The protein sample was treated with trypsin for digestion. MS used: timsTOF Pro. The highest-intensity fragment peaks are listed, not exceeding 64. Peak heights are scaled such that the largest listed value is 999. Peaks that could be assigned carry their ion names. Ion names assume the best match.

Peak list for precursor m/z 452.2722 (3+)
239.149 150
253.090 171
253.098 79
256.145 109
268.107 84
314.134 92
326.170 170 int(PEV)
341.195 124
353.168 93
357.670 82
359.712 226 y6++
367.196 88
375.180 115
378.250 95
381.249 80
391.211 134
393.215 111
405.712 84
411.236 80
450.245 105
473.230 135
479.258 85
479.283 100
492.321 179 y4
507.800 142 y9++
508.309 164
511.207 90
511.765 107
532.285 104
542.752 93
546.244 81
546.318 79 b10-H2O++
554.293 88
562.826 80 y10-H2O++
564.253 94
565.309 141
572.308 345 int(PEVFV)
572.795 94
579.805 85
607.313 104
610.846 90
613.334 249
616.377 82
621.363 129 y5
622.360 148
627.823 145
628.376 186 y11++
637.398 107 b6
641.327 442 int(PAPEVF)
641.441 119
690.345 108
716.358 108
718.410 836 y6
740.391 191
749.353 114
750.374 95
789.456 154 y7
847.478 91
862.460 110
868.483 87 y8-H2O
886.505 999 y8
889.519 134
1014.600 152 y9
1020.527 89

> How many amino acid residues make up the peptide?
The peptide has 12 residues.

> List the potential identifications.
1. VLQKPAPEVFVK	secure, 99%
Probable second peptide in the scan: SKPHLNIGTIGHVDHGK (4+), giving 341.195 = y3, 450.245 = b4, 847.478 = b8, 862.460 = y8, 1020.527 = y10